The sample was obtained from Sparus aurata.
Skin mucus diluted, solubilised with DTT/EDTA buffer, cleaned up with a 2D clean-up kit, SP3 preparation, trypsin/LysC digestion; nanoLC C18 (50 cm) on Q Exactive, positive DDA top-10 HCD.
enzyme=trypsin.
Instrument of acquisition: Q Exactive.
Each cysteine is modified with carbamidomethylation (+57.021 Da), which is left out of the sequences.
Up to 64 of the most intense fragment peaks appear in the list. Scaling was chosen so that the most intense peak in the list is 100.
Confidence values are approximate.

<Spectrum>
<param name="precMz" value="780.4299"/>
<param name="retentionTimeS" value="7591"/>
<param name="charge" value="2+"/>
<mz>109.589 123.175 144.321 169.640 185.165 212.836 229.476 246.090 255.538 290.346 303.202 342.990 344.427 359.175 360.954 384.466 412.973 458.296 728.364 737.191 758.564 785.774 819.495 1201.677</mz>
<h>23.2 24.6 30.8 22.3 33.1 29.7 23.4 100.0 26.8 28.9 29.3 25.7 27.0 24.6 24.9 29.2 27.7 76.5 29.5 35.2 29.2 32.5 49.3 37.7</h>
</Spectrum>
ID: MNLPGEVTFLPLTK - 90%
Modifications: none | Molecular formula: C72H118N16O20S | Intensity explained: 35% | Cleavages seen: 4 of 13 | Precursor neutral mass: 1558.845 Da | Order not fixed by the main ion series: M1-N2, P4-V7, T8-L10, P11-K14
Interpreted peaks: b2 at 246.090 | b3 at 359.175 | y4 at 458.296 | y7 at 819.495 | y11 at 1201.677